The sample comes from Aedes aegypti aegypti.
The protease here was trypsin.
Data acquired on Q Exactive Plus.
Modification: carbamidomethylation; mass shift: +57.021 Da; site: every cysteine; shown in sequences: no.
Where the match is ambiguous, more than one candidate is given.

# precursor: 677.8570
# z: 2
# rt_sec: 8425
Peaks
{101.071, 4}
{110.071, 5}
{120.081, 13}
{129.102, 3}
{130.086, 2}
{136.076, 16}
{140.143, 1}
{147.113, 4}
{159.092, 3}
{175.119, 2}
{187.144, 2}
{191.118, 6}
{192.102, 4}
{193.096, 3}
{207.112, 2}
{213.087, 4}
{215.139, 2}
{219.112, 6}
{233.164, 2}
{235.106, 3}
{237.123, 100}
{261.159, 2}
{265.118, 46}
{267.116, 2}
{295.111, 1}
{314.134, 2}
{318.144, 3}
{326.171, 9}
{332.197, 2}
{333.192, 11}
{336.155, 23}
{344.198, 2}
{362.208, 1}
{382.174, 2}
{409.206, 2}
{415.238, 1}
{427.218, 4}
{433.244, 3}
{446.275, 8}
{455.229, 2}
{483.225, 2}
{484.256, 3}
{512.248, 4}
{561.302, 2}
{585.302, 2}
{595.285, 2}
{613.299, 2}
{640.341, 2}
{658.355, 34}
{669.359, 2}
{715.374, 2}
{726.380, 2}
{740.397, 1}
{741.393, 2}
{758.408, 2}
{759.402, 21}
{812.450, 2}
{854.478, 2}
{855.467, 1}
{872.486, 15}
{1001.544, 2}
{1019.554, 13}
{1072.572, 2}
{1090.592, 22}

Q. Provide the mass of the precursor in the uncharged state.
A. Take the m/z, subtract 1.00728, multiply what remains by 2, and you get 1353.699 Da.

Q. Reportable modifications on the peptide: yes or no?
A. No, nothing to report.

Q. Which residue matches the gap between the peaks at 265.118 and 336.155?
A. They sit 71.037 apart, and that matches alanine (A) (residue mass 71.037).

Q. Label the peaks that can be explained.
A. y1 (147.113); y2 (333.192); y3 (446.275); y4 (561.302); y5 (658.355); y6 (759.402); y7 (872.486); y8 (1019.554); y9 (1090.592); b2 (265.118); b3 (336.155); b4 (483.225); y1-H2O (129.102); y1-NH3 (130.086); y5-H2O (640.341); y6-H2O (741.393); y7-H2O (854.478); y7-NH3 (855.467); y8-H2O (1001.544); y9-H2O (1072.572); b3-H2O (318.144); a2 (237.123); a4 (455.229); LT-CO internal (187.144); AF-CO internal (191.118); YA-CO internal (207.112); PD internal (213.087); LT internal (215.139); AF internal (219.112); FL-CO internal (233.164); YA internal (235.106); FL internal (261.159); TPD internal (314.134); PDL internal (326.171); AFL internal (332.197); FLT-H2O internal (344.198); FLT internal (362.208); YAF internal (382.174); LTPD internal (427.218); AFLT internal (433.244); PDLW internal (512.248); imm F (120.081); imm Y (136.076); imm W (159.092)

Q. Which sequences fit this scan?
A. TYAFLTPDLWK
Chance of being right: 0.99

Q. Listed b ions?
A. b2, b3 and b4.

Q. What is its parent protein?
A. Small ribosomal subunit protein uS5 (AaeL_AAEL010168, A6KVU4), residues 236 to 246.